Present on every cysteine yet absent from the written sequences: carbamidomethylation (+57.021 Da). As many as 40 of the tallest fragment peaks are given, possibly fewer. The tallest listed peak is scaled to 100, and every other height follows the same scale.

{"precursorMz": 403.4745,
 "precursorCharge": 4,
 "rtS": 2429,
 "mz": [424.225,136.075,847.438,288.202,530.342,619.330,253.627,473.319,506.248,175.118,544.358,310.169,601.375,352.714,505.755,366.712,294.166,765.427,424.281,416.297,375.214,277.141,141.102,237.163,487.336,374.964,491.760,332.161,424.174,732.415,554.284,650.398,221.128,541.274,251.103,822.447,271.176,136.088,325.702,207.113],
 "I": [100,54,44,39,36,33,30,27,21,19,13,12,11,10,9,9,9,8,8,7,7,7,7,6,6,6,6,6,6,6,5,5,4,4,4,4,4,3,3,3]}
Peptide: HRPDLIDYAK[GG]LR, probability 99%
Mods: a diglycine remnant of ubiquitin on K10
Chemical formula: C71H115N23O20
Error: +0.0 ppm
Explained intensity: 76%
Source protein: Alpha-actinin-3 (Actn3, O88990)
Precursor neutral mass: 1609.869 Da
Identified fragments: 136.08: Imm-Y, 175.12: y1, 207.11: b5³⁺, 253.63: b4²⁺, 271.18: y2-NH3, 277.14: b2-NH3, 288.20: y2, 294.17: b2, 310.17: b5²⁺, 366.71: b6²⁺, 424.23: b7²⁺, 505.76: b8²⁺, 506.25: b4, 530.34: y3, 541.27: b9²⁺, 554.28: int. PDLID, 601.38: y4, 619.33: b5, 732.42: b6, 847.44: b7

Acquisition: Species: Mus musculus. Conditions of this sample: material: tibialis anterior muscle (pooled); extract: diGly (K-ε-GG) ubiquitin remnant peptide enrichment. The protease here was trypsin. Acquisition: HCD on Orbitrap Fusion Lumos.